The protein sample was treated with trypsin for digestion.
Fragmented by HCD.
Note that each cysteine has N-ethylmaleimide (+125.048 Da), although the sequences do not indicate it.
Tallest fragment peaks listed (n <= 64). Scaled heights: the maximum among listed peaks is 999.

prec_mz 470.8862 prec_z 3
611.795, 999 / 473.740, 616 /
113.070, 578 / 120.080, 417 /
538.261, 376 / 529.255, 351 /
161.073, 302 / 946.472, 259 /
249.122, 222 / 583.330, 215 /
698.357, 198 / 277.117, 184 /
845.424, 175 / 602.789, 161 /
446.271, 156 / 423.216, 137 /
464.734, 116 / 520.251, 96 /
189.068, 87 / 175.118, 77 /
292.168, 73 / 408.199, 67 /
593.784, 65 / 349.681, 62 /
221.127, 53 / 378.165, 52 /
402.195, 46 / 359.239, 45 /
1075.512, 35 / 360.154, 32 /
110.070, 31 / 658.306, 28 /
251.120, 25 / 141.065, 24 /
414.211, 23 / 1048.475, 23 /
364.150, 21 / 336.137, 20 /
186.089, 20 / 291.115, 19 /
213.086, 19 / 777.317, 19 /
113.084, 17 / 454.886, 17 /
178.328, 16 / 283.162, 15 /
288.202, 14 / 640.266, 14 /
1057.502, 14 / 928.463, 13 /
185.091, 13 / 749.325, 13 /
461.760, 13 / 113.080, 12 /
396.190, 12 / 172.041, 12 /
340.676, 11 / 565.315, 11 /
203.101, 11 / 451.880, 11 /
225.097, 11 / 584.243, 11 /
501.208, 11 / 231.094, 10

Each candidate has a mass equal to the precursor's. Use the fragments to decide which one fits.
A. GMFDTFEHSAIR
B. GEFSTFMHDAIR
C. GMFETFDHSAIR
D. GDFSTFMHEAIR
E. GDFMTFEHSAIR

Answer: C
Series b and y, matched ions: 11 for A, 3 for B, 17 for C, 3 for D and 6 for E.

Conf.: secure, 99%
Fragment assignments: 175.118 is y(1); 288.202 is y(2); 359.239 is y(3); 446.271 is y(4); 583.330 is y(5); 292.168 is y(5)^2+; 698.357 is y(6); 349.681 is y(6)^2+; 845.424 is y(7); 423.216 is y(7)^2+; 946.472 is y(8); 473.740 is y(8)^2+; 1075.512 is y(9); 538.261 is y(9)^2+; 611.795 is y(10)^2+; 408.199 is y(10)^3+; 451.880 is y(11)^3+; 189.068 is b(2); 336.137 is b(3); 565.315 is y(5)-H2O; 283.162 is y(5)-H2O^2+; 340.676 is y(6)-H2O^2+; 414.211 is y(7)-H2O^2+; 928.463 is y(8)-H2O; 464.734 is y(8)-H2O^2+; 1057.502 is y(9)-H2O; 529.255 is y(9)-H2O^2+; 602.789 is y(10)-H2O^2+; 161.073 is a(2); 221.127 is int. TF-CO; 225.097 is int. HS; 249.122 is int. TF; 277.117 is int. FE; 360.154 is int. FET-H2O; 364.150 is int. TFD; 378.165 is int. FET; 501.208 is int. TFDH; 110.070 is Imm-H; 120.080 is Imm-F